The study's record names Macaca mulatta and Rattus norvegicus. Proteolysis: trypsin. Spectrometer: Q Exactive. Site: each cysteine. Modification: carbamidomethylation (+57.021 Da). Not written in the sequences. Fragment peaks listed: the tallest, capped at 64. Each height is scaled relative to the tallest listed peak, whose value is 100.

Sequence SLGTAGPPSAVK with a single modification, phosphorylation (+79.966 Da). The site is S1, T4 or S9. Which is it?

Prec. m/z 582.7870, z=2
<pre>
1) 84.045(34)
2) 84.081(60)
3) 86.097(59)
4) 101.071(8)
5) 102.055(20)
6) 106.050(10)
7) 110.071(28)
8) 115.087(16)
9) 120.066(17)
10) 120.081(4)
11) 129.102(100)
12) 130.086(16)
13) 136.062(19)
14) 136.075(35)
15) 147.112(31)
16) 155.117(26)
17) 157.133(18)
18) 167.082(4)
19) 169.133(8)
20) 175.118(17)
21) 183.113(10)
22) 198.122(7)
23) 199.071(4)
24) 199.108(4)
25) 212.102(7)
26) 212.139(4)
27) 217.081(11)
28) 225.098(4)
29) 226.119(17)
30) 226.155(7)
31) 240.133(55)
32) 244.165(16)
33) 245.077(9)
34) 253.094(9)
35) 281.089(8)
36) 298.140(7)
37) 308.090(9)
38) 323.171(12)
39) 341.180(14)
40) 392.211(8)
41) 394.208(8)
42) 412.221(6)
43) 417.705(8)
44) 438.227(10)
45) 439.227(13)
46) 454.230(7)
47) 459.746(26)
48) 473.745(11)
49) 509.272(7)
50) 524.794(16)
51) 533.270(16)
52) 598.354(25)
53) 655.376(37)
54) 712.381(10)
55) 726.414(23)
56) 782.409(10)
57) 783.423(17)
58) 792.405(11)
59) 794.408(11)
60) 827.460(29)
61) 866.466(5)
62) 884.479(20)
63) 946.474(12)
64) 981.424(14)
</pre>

The site is S1, and the peptide is written S[Phospho]LGTAGPPSAVK. Agreement with b2+ at 281.089, y9+ at 827.460 and y10+ at 884.479 is found for S1 but not for T4. Fits S1, not S9: y6+ at 598.354, y7+ at 655.376 and y9+ at 827.460.

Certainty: high, 99%
Fragment assignments: 129.102: y1-H2O+, 84.081: imm. K-NH3, 86.097: imm. L/I, 240.133: b3-H3PO4+, 655.376: y7+, 147.112: y1+, 827.460: y9+, 598.354: y6+, 726.414: y8+, 884.479: y10+, 226.119: internal-AGP, 130.086: y1-NH3+, 341.180: b4-H3PO4+, 323.171: internal-AGPP, 183.113: b2-H3PO4+, 253.094: a2+, 281.089: b2+, 412.221: b5-H3PO4+, 866.466: y10-H2O+